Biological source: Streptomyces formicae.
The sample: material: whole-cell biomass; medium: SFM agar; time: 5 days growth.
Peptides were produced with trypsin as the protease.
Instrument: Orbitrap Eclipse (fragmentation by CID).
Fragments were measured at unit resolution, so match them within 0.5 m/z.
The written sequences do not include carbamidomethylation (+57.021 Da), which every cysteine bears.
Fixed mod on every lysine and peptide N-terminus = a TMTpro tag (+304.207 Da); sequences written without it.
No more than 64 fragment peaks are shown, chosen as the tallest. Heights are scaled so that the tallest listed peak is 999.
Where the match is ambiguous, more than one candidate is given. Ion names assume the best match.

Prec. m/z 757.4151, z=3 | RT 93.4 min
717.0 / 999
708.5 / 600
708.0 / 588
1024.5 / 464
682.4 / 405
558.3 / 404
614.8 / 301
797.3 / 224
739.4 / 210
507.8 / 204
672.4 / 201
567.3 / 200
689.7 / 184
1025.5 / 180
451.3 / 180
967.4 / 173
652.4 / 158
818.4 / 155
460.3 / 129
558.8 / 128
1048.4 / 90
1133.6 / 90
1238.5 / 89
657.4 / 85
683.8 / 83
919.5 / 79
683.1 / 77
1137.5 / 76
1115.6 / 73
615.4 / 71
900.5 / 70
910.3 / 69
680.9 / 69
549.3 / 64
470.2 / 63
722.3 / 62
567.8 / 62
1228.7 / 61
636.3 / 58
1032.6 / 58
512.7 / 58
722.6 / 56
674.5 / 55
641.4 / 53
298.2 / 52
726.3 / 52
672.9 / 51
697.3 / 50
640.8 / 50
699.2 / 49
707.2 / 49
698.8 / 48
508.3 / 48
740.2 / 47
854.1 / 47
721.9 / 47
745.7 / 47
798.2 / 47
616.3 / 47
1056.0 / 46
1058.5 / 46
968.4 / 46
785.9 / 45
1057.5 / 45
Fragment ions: b(6)^2+ (460.3), y(4) (470.2), y(10)^2+ (512.7), y(5)-18 or b(8)^2+ (567.3), b(9)-18^2+ (614.8), b(10)^2+ (652.4), b(11)^2+ (680.9), y(6) (682.4), b(13)-18^2+ (785.9), y(7) (797.3), y(7) iso1 (798.2), b(5) (818.4), y(8) (910.3), b(6) (919.5), y(9) (967.4), y(9) iso1 (968.4), y(10) (1024.5), y(10) iso1 (1025.5), b(7) (1032.6), b(18)^2+ (1048.4), b(8)-18 (1115.6), b(8) (1133.6), y(11) (1137.5), b(9)-18 (1228.7), y(12) (1238.5)
Best candidate: LASIETLTLGGLDPDSAHR
Chance of being right: 99%
Modified residues: only the fixed ones
Matched intensity: 39%
Source protein: Putative transcriptional regulator (KY5_6974c, A0A291QK90)
Location: 173-191
Species: Streptomyces formicae
Neutral mass: 2269.223 Da
Residues whose order the peaks leave open: L1-E5, P14-D15, S16-H18